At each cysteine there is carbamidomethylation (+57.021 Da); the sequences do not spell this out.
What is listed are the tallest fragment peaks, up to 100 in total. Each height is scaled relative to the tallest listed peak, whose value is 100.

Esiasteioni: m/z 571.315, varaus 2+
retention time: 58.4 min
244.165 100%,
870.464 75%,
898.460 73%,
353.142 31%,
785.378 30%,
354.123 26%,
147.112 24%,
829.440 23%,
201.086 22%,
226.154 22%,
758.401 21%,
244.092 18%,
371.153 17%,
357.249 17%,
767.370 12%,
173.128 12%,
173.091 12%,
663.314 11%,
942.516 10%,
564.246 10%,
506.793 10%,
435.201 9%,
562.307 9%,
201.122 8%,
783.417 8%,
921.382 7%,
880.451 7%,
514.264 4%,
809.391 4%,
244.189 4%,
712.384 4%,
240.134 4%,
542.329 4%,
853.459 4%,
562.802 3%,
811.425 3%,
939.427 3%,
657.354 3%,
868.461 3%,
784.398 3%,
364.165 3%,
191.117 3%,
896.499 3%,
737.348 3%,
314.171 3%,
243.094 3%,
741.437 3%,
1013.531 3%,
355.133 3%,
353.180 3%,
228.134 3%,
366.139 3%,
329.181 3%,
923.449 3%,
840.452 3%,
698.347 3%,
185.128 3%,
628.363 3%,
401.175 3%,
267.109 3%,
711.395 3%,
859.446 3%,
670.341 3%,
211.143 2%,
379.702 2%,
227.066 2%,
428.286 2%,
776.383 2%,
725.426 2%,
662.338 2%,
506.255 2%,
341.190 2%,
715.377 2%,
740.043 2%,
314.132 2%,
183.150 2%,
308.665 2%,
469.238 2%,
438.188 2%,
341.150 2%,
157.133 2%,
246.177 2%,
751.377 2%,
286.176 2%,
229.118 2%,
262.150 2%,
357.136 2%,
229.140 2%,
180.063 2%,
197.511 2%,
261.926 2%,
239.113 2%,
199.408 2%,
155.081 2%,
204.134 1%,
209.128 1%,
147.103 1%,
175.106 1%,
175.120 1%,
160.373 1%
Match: EDRLPSSLPK, 99%
Modified residues: none; Bonds covered: 7 of 9; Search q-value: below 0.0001; Protein match: SPOR domain-containing protein (B9G79_02770, A0A1Z3N5A6); Protein's organism: Bdellovibrio bacteriovorus
Fragment assignments: 147.112: y(1)+ | 226.154: y(2)-H2O+ | 227.066: b(2)-H2O+ | 244.165: y(2)+ | 357.249: y(3)+ | 401.175: b(3)+ | 506.793: y(9)++ | 514.264: b(4)+ | 562.307: precursor-H2O++ | 562.802: precursor-NH3++ | 628.363: y(6)+ | 698.347: b(6)+ | 741.437: y(7)+ | 767.370: b(7)-H2O+ | 785.378: b(7)+ | 870.464: a(8)+ | 880.451: b(8)-H2O+ | 898.460: b(8)+
Probably mixed in: YHHLDDASIVEACGK [z=3] - 204.134: y(2)+ | 364.165: y(3)+ | 435.201: y(4)+ | 438.188: b(3)+ | 564.246: y(5)+ | 663.314: y(6)+

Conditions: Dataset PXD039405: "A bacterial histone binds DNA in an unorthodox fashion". Sample conditions: organism: Bdellovibrio bacteriovorus; material: cells; extract: whole cell extract; method: Q Exactive, HCD, 120 min gradient. Proteolytic enzyme: trypsin. Peptide fragmentation: HCD.